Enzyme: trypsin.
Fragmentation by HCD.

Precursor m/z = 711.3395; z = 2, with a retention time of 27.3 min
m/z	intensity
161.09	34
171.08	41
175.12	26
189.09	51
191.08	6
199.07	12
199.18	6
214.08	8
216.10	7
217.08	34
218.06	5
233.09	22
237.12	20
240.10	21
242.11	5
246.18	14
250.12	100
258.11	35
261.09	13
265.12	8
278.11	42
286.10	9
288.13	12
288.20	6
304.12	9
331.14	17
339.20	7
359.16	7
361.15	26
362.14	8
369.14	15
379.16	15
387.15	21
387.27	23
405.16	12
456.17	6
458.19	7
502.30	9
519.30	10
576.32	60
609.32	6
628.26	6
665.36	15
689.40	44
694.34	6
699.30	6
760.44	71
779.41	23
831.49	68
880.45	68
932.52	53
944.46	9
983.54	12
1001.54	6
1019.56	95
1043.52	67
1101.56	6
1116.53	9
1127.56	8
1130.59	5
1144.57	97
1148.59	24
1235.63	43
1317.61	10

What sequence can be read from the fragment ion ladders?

The 2+ precursor ion, m/z 711.3395, has neutral mass 1420.664 Da.

From the C-terminus, the y series, with water plus one proton (19.018) as its origin:
y1 175.12: +156.10 = R
y2 288.20: +113.08 = L/I
y3 387.27: +99.07 = V
y4 502.30: +115.03 = D
y5 665.36: +163.06 = Y
y6 779.41: +114.05 = N
y7 880.45: +101.04 = T
y8 1043.52: +163.07 = Y
y9 1144.57: +101.05 = T
From the last y ion to the intact peptide (MH+): 277.10 = a gap (could be N + Y, in either order)

b fragments, read from the N-terminus, starting with one proton (1.007):
b2 278.11: +277.10 = a gap (could be N + Y, in either order)
b3 379.16: +101.05 = T

What the steps support is <gap 277.10>TYTNYDVLR; they leave the rest open. Leu and Ile weigh the same, so both are written L.

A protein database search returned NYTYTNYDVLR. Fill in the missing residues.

NY weighs 277.106, for the gap of 277.10.
The peptide's calculated mass is 1420.662 Da.

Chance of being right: 0.99
Fragment assignments: y1+ 175.12 | a2+ 250.12 | b2-NH3+ 261.09 | b2+ 278.11 | y2+ 288.20 | b3-H2O+ 361.15 | b3+ 379.16 | y3+ 387.27 | y4+ 502.30 | y5+ 665.36 | y6+ 779.41 | y7+ 880.45 | y8+ 1043.52 | y9+ 1144.57